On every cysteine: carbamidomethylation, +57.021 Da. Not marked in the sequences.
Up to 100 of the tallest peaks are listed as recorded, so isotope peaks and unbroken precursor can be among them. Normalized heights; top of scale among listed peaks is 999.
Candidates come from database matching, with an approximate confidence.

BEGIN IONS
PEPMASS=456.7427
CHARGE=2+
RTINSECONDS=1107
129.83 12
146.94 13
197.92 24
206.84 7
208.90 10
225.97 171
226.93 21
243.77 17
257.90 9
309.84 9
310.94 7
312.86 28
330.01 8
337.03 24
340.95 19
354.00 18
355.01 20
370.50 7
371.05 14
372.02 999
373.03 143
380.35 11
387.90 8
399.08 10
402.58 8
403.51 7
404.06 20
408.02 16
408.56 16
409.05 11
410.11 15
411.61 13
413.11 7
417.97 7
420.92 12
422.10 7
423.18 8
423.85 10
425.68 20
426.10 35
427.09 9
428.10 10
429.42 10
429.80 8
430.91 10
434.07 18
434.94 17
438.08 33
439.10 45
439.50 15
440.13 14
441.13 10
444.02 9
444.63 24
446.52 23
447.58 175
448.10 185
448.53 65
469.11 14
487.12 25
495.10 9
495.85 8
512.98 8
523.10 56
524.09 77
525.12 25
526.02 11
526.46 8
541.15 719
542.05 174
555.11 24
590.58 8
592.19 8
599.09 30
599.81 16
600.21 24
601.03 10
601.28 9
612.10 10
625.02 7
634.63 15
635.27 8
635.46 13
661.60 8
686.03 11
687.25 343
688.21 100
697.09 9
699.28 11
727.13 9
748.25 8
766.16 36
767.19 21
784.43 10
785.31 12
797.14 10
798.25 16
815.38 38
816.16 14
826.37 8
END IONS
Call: PQSLDPQK (almost certain)
Modified residues: none
Formula: C39H65N11O14
Precursor mass error: -0.4 ppm
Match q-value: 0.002
Neutral mass: 911.471 Da
Annotated peaks:
372.02 y3
487.12 y4
687.25 y6
815.38 y7
225.97 b2
426.10 b4
541.15 b5
766.16 b7
355.01 y3-NH3
523.10 b5-H2O
524.09 b5-NH3
197.92 a2
447.58 precursor-H2O++
373.03 y3 iso1
427.09 b4 iso1
525.12 b5-NH3 iso1
542.05 b5 iso1
688.21 y6 iso1
767.19 b7 iso1

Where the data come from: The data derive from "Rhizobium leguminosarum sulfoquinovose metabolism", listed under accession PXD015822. Species: Rhizobium cf. leguminosarum. Recorded for this sample: material: whole cell lysate; treatment: sulfoquinovose. Peptides were generated by digestion with trypsin. Recorded with CID fragmentation (instrument: LTQ Orbitrap Elite). Fragment masses are of low resolution, good to about 0.5 m/z.